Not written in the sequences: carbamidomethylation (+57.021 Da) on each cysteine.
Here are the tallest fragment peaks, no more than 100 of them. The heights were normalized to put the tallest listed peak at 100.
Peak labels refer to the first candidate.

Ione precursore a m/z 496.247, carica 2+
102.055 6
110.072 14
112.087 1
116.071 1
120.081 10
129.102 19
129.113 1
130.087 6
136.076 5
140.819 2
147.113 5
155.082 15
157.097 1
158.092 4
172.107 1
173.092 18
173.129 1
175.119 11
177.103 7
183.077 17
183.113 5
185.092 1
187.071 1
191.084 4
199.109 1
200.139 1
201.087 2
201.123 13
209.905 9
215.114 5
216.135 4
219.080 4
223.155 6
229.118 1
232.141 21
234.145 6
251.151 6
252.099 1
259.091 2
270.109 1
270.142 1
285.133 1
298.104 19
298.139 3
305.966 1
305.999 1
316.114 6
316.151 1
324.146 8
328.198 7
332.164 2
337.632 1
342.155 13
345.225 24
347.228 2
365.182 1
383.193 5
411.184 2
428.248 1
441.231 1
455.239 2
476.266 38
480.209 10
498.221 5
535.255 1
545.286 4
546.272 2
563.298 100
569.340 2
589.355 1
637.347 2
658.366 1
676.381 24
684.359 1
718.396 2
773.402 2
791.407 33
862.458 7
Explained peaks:
m/z 175.119: y1
m/z 232.141: y2
m/z 345.225: y3
m/z 476.266: y4
m/z 563.298: y5
m/z 676.381: y6
m/z 791.407: y7
m/z 201.087: b2
m/z 316.114: b3
m/z 158.092: y1-NH3
m/z 215.114: y2-NH3
m/z 328.198: y3-NH3
m/z 545.286: y5-H2O
m/z 546.272: y5-NH3
m/z 658.366: y6-H2O
m/z 773.402: y7-H2O
m/z 183.077: b2-H2O
m/z 298.104: b3-H2O
m/z 411.184: b4-H2O
m/z 498.221: b5-H2O
m/z 102.055: a1
m/z 173.092: a2
m/z 173.129: internal LS-CO
m/z 183.113: internal LS-H2O
m/z 187.071: internal AD
m/z 191.084: internal SM-CO
m/z 201.123: internal LS
m/z 219.080: internal SM
m/z 229.118: internal DL
m/z 298.139: internal DLS-H2O
m/z 316.151: internal DLS
m/z 332.164: internal LSM
m/z 112.087: immonium R-NH3
m/z 129.113: immonium R
Likeliest peptide: EADLSMLGR
Certainty: firm
PTMs: none
Calculated mass: 990.4804 Da
Bond coverage: 7 of 8
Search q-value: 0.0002
From protein: Chaperonin GroEL (groEL, Q18CT5)
Neutral mass: 990.479 Da

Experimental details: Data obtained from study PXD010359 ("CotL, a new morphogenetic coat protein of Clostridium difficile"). The biological material was derived from Clostridioides difficile 630. Sample details: strain: 630; material: spores; extract: total spore proteins, urea 8 M. Protease: trypsin. Acquired on Q Exactive HF with HCD.